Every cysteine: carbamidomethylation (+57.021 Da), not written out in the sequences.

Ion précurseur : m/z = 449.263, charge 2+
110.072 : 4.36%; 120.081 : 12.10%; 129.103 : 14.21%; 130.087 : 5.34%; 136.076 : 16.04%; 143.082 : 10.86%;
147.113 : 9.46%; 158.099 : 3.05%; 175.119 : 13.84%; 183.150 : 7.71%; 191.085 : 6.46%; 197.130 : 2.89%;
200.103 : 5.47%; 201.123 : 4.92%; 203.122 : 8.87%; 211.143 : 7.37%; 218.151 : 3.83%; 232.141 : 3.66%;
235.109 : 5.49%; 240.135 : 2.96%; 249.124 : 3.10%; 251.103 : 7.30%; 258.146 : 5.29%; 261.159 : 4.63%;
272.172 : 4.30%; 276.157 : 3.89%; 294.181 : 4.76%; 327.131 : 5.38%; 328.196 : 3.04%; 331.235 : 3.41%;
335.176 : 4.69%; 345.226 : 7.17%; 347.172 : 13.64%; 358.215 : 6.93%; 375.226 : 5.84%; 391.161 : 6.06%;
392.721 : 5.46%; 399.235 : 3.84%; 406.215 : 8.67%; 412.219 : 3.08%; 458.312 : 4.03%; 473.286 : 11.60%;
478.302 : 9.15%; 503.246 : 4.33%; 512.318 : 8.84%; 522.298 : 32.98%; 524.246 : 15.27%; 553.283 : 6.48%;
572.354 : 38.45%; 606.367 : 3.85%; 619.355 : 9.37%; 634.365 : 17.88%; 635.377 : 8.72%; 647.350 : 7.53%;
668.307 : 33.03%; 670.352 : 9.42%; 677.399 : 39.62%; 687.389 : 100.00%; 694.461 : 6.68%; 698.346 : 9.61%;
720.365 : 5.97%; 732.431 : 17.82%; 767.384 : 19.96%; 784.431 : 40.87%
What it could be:
#1 LPDNILGR, probability 99%
Modifications: none
Monoisotopic mass: 896.5080 Da
Share of listed intensity explained: 20%
Bonds covered: 7 of 7
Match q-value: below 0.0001
Protein match: Cysteine repeat modular protein A (TGRH88_069420, A0A7J6K144)
Observed mass: 896.511 Da
Explained peaks: 175.119 is y_1; 183.150 is a_2; 211.143 is b_2; 232.141 is y_2; 327.131 is internal PDN; 328.196 is y_3-NH3; 345.226 is y_3; 392.721 is y_7²⁺; 458.312 is y_4; 572.354 is y_5; 670.352 is y_6-NH3; 784.431 is y_7

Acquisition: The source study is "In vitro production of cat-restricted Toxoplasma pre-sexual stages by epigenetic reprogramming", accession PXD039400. The study's record names Homo sapiens and Toxoplasma gondii RH. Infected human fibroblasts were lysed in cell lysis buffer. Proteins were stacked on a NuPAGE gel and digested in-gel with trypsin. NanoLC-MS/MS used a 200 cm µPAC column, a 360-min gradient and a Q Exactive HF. Sample details: strain: RH AP2XII-1 mAID / AP2XI-2 mAID; material: infected human foreskin fibroblast cells; genotype: AP2XII-1 and AP2XI-2 conditional double knockdown (auxin-inducible degron); treatment: indole-3-acetic acid (AP2 depletion); time: 48 h; medium: DMEM with 10% fetal bovine serum. The protease here was trypsin. Instrument = Q Exactive HF.